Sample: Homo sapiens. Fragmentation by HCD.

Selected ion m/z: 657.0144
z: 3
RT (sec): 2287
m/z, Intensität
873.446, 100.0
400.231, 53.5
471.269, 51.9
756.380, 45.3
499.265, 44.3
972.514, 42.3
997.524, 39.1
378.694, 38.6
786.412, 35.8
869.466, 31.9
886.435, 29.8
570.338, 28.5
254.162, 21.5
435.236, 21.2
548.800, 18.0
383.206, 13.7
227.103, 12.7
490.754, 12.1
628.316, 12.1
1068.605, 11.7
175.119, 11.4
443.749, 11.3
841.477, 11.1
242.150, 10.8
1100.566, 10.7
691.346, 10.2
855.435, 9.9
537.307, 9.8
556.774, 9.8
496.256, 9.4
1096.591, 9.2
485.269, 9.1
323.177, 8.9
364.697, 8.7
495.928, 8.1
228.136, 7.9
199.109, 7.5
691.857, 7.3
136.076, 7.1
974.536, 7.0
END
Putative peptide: PRPNYQLQVSESVAPGAR
P(correct): 99%
Share of listed intensity explained: 81%
Bond coverage: 11 of 17
Source protein: Protocadherin alpha-C2 (PCDHAC2, Q9Y5I4)
Precursor neutral mass: 1968.021 Da
Order taken from the database: P1-R2, P3-Y5, E11-S12, P15-A17
Ion assignments: 175.119 [y1]; 400.231 [y4]; 471.269 [y5]; 570.338 [y6]; 786.412 [y8]; 873.446 [y9]; 972.514 [y10]; 1100.566 [y11]; 254.162 [b2]; 628.316 [b5]; 756.380 [b6]; 378.694 [b6++]; 869.466 [b7]; 435.236 [b7++]; 997.524 [b8]; 499.265 [b8++]; 1096.591 [b9]; 548.800 [b9++]; 383.206 [y4-NH3]; 855.435 [y9-H2O]; 490.754 [b8-NH3++]; 691.346 [b12-H2O++]; 228.136 [int QV]; 242.150 [int QL]; 136.076 [immonium Y]